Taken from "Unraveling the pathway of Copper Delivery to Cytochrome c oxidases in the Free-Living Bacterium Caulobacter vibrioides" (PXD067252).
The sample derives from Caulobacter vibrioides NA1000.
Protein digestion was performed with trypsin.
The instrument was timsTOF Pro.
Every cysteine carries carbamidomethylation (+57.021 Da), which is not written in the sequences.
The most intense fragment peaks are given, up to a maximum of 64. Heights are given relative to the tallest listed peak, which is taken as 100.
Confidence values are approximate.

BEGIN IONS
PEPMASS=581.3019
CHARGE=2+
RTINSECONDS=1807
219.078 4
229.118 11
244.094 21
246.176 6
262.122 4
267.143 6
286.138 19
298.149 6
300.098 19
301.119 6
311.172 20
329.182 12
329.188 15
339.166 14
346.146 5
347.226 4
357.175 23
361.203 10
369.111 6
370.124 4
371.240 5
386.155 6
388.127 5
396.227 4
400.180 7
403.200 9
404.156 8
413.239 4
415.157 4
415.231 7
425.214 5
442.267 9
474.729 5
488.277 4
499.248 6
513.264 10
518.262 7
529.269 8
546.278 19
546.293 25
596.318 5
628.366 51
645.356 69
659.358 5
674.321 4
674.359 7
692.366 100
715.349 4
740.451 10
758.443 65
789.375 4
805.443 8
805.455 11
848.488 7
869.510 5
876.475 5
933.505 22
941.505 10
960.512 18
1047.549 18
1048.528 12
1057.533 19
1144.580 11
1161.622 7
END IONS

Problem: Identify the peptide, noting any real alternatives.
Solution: [Acetyl]-ADGALPTM[Oxidation]SLK
Confidence in the match: highly likely

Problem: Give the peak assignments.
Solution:
ion	m/z
y6	692.366
y6-CH4SO	628.366
y9	933.505
y10	1048.528
y7	805.443
y6-H2O	674.359
y8	876.475
y3	347.226

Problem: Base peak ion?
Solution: What appears at m/z 692.366 is y6, namely the last 6 residues (PTMSLK), charge 1+.

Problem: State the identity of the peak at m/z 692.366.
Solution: m/z 692.366 = y6; the last 6 residues (PTMSLK), charge 1+.

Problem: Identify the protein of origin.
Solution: Putative aldolase class 2 protein CC_1201 (CC_1201, Q9A8Z4), residues 2 to 12.

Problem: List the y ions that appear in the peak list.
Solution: y3, y6, y7, y8, y9 and y10.